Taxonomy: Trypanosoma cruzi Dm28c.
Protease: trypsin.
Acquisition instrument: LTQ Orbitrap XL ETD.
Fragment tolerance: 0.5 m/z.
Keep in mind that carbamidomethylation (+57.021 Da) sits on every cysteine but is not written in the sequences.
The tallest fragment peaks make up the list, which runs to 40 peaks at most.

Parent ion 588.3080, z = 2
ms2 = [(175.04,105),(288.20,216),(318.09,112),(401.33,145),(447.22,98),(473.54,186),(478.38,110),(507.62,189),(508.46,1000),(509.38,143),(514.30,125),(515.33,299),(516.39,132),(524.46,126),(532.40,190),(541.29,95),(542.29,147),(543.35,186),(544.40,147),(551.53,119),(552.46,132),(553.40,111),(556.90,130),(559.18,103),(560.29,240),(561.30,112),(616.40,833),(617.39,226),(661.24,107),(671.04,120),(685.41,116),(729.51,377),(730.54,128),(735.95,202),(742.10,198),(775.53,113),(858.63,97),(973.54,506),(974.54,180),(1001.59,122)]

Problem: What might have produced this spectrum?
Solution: AMDELTNILR
Confidence in the match: very high, 99%

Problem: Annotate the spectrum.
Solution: 616.40: y5; 973.54: y8; 729.51: y6; 515.33: y4; 560.29: b5; 617.39: y5 iso1; 288.20: y2; 974.54: y8 iso1; 542.29: b5-18; 401.33: y3; 516.39: y4 iso1; 730.54: y6 iso1; 1001.59: b9; 318.09: b3; 561.30: b5 iso1; 661.24: b6; 175.04: y1 or a2; 447.22: b4; 858.63: y7

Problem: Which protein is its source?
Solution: Branchpoint-bridging protein (TCDM_02938, V5B558), residues 130 to 139.